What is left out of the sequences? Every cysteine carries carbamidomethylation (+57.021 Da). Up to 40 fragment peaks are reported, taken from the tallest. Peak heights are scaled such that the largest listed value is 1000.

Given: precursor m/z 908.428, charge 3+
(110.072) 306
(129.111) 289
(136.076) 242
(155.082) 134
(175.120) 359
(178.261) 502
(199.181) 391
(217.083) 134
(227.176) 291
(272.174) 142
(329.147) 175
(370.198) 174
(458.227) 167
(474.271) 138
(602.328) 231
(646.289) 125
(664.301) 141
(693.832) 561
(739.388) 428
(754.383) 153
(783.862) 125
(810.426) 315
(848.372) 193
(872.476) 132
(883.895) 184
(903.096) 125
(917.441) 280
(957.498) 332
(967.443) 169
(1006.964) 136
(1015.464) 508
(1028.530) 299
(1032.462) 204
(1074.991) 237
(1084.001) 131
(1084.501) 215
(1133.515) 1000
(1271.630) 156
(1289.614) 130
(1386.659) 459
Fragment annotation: 110.072 is imm H; 175.120 is y1; 217.083 is b2; 370.198 is y6^2+; 458.227 is b5; 474.271 is y4; 602.328 is y5; 693.832 is y12^2+; 739.388 is y6; 783.862 is b14^2+; 810.426 is y7; 848.372 is b15^2+; 883.895 is b16^2+; 957.498 is y8; 1006.964 is y17-17^2+; 1015.464 is y17^2+; 1028.530 is y9; 1074.991 is y18-18^2+; 1084.001 is y18^2+; 1084.501 is y18^2+ M+1; 1133.515 is y19^2+; 1271.630 is y11; 1386.659 is y12
Matches:
- TDAGLVHPFHDFDNEAFAHQAVER, probability 99%
PTMs: none
Molecular formula: C121H171N35O38
Explained intensity: 65%
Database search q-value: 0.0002
Protein: Probable transcriptional regulator protein, LacI family (RHE_CH02462, Q2K7E7)
Neutral mass: 2722.262 Da
Residues whose order the peaks leave open: T1-D2, A3-L5, P8-F12, A21-E23

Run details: The origin of the sample is Rhizobium etli CFN 42. Conditions of this sample: strain: CFN42; material: bacteroids from root nodules; setting: symbiosis with Phaseolus vulgaris; time: 18 days post-inoculation. Digestion of the proteins employed trypsin. The spectra come from LTQ, and fragmentation was by HCD.